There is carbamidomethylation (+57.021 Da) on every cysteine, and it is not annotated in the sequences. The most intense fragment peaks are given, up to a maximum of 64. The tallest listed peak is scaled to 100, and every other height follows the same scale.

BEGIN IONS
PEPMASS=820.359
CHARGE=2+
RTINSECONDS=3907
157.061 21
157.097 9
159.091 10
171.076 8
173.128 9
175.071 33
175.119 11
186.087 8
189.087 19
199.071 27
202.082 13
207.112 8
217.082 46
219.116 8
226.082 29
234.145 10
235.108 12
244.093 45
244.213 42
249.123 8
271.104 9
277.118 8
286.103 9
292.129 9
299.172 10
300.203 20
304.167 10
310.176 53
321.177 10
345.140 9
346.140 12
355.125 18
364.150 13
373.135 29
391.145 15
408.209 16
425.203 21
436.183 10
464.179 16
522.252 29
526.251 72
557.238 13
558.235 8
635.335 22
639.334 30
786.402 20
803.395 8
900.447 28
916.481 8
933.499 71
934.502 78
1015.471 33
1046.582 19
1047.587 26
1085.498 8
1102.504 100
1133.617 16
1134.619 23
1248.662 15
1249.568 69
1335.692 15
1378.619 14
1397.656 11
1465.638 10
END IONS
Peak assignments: 157.06 b2-H2O | 175.07 b2 | 189.09 int SE-CO | 199.07 int SE-H2O | 207.11 int FS-CO | 217.08 int SE | 235.11 int FS | 244.09 b3-H2O | 249.12 int EF-CO | 277.12 int EF | 310.18 y2 | 346.14 int SEF-H2O | 364.15 int SEF | 373.14 b4-H2O | 391.15 b4 | 425.20 y3 | 464.18 int FSDN | 526.25 y4 | 639.33 y5 | 786.40 y6 | 900.45 y7 | 1015.47 y8 | 1102.50 y9 | 1249.57 y10 | 1378.62 y11 | 1465.64 y12
Proposed sequence: SSSEFSDNFITDYK
Confidence: 99%
Mods: none
Elemental formula: C72H102N16O28
Calculated mass: 1638.7049 Da
Share of listed intensity explained: 54%
Precursor neutral mass: 1638.703 Da
Order not fixed by the main ion series: Y13-K14
Probably co-isolated: VGFSNSIIGQINSSSK/2 at m/z 819.43, with 157.10 b2 | 234.15 y2 | 304.17 b3 | 321.18 y3 | 408.21 y4 | 522.25 y5 | 635.34 y6 | 933.50 y9 | 1046.58 y10 | 1133.62 y11

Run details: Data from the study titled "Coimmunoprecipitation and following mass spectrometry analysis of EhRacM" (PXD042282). The analysed material came from Entamoeba histolytica HM-1:IMSS. Conditions of this sample: strain: HM-1:IMSS; material: trophozoites; genotype: HA-EhRacM overexpression; treatment: DSP crosslinking; medium: BIS medium; extract: anti-HA co-immunoprecipitation eluate. The protease used was trypsin. Measured on Orbitrap Fusion Lumos.